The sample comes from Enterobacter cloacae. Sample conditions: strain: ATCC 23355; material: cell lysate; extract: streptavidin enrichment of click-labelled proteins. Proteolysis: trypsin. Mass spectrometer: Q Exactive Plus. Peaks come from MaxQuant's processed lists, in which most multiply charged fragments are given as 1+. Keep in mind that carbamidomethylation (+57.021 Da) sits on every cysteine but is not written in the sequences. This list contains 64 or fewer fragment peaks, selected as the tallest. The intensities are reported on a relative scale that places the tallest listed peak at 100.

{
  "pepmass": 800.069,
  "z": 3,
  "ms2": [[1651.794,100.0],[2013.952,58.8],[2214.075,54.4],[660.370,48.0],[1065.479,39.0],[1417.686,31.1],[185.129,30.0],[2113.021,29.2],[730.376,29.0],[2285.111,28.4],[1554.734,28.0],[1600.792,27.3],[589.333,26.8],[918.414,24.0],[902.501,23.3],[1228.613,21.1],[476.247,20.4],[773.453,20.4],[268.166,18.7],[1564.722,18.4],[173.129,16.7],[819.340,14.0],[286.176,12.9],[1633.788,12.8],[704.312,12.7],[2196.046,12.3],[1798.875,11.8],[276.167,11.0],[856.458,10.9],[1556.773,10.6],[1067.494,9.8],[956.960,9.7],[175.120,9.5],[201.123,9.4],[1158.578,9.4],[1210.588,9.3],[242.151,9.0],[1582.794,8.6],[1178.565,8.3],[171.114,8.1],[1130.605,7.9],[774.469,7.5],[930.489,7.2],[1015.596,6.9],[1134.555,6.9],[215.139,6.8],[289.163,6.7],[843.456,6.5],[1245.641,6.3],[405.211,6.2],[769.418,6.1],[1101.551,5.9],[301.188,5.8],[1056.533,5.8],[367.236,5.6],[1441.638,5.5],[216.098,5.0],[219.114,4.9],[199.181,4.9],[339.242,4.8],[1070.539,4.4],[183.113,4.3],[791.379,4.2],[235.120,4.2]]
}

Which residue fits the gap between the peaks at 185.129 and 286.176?
The residue mass of threonine (T) is 101.048, which matches the gap of 101.047.

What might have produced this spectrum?
IATVTNFPHGN[Deamidated]DDIEIALAETR (95%)

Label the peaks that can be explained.
1651.794 (y15) | 2013.952 (y18) | 2214.075 (y20) | 660.370 (y6) | 1417.686 (y13) | 185.129 (b2) | 2113.021 (y19) | 730.376 (b7-NH3) | 2285.111 (y21) | 1554.734 (y14) | 589.333 (y5) | 902.501 (y8) | 1228.613 (y11-NH3) | 476.247 (y4) | 773.453 (y7) | 268.166 (b3-H2O) | 173.129 (TV-CO internal) | 286.176 (b3) | 1633.788 (y15-H2O) | 2196.046 (y20-H2O) | 1798.875 (y16) | 276.167 (y2) | 956.960 (y17++) | 175.120 (y1) | 201.123 (TV internal) | 1130.605 (y10) | 1134.555 (y21-NH3++) | 1245.641 (y11) | 405.211 (y3) | 367.236 (b4-H2O) | 216.098 (TN internal) | 183.113 (TV-H2O internal) | 235.120 (PH internal)